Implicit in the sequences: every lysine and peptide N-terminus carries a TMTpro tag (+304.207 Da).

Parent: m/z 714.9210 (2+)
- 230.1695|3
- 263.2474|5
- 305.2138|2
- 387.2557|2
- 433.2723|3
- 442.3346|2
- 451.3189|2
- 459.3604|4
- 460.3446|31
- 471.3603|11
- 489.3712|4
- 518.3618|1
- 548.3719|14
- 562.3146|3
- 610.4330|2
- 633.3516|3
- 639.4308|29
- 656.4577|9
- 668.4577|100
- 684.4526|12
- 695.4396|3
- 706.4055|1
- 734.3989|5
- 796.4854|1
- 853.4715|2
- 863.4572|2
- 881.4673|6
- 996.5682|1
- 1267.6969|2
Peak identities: 451.3189: y_1 | 548.3719: y_2 | 695.4396: y_3 | 796.4854: y_4 | 996.5682: y_6 | 433.2723: b_1 | 562.3146: b_2 | 633.3516: b_3 | 734.3989: b_4 | 881.4673: b_5 | 863.4572: b_5-H2O | 853.4715: a_5 | 706.4055: parent-NH3++ | 305.2138: cleaved tag
Candidates, best first: {"QEATFPK": "99%"}
Formula: C53[13C]14H107N11[15N]4O18
Monoisotopic mass: 1427.8270 Da
Bonds covered: 6 of 6
Protein's organism: Mus musculus

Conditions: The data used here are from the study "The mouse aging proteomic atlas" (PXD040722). Organism of origin: Mus musculus. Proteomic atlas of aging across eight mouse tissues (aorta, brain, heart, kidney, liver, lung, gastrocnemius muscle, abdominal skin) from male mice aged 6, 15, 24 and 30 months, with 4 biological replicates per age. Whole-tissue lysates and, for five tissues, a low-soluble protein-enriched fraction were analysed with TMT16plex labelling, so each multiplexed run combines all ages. The sample: strain: C57BL/6J; genotype: wild type; mixed in run: ages 6, 15, 24 and 30 months. Peptides were produced with trypsin as the protease. For these measurements the instrument was Orbitrap Fusion Lumos.